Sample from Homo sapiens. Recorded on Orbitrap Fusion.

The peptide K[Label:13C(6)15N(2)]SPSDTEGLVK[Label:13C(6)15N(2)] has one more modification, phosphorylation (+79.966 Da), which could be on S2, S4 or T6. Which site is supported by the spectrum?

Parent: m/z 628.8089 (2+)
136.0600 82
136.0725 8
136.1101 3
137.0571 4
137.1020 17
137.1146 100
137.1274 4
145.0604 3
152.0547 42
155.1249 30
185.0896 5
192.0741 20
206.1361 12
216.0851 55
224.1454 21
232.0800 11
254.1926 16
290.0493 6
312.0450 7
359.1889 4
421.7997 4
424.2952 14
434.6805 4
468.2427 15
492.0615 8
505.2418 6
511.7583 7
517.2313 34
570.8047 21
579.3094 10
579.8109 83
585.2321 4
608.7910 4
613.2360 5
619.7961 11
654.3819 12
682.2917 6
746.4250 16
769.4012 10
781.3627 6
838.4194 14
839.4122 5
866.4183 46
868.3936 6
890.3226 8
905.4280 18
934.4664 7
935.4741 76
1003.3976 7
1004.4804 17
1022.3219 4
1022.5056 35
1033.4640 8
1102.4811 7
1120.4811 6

Supporting ion data: b2 at 224.1454, y9++ at 517.2313 and y9 at 1033.4640. Fit: S4, not S2. The evidence from y6 at 654.3819 and y7 at 769.4012 fits S4 and not T6. The site of modification is S4; the peptide is K[Label:13C(6)15N(2)]SPS[Phospho]DTEGLVK[Label:13C(6)15N(2)].

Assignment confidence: 99%
Assigned peaks:
- 137.1146: y1-H2O
- 155.1249: y1
- 185.0896: int(SP)
- 206.1361: b2-H2O
- 224.1454: b2
- 254.1926: y2
- 424.2952: y4
- 468.2427: y9-H3PO4++
- 505.2418: b5-H3PO4
- 511.7583: y10-H3PO4++
- 517.2313: y9++
- 579.8109: precursor-H3PO4++
- 619.7961: precursor-H2O++
- 654.3819: y6
- 769.4012: y7
- 838.4194: y8-H3PO4
- 839.4122: y8-H3PO4 13C
- 890.3226: b8
- 905.4280: b9-H3PO4
- 935.4741: y9-H3PO4
- 1003.3976: b9
- 1004.4804: b10-H3PO4
- 1022.5056: y10-H3PO4
- 1033.4640: y9
- 1102.4811: b10
- 1120.4811: y10